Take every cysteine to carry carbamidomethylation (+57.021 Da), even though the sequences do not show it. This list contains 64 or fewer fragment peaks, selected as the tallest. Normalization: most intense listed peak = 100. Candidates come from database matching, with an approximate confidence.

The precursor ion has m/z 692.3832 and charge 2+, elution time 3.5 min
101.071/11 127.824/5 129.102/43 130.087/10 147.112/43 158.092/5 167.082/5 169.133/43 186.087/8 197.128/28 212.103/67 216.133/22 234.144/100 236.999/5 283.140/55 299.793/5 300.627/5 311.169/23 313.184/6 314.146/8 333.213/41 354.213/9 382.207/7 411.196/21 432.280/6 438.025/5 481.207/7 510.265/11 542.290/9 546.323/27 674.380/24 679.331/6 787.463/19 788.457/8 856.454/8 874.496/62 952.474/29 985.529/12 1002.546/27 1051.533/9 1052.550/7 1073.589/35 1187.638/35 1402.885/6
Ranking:
* VPNAQSLQNVVSK [very high]
Elemental formula: C59H102N18O20; Theoretical neutral mass: 1382.7518 Da; Error: +0.1 ppm; Explained intensity: 90%; Bonds covered: 11 of 12; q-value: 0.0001; Precursor neutral mass: 1382.752 Da; Residues whose order the peaks leave open: V1-P2
Peak assignments: {"imm. Q": 101.071, "y1-H2O+": 129.102, "y1-NH3+": 130.087, "y1+": 147.112, "int. NA-CO": 158.092, "a2+": 169.133, "int. NA": 186.087, "b2+": 197.128, "int. PN": 212.103, "y2-H2O+": 216.133, "y2+": 234.144, "int. PNA": 283.140, "b3+": 311.169, "int. NVV": 313.184, "int. NAQ": 314.146, "y3+": 333.213, "a4+": 354.213, "b4+": 382.207, "int. PNAQ": 411.196, "y4+": 432.280, "b5+": 510.265, "y5+": 546.323, "y6+": 674.380, "y7+": 787.463, "y8+": 874.496, "b9+": 952.474, "y9-NH3+": 985.529, "y9+": 1002.546, "y10+": 1073.589, "y11+": 1187.638}

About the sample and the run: Recorded for this sample: organism: Helicobacter pylori. The digest was prepared with trypsin.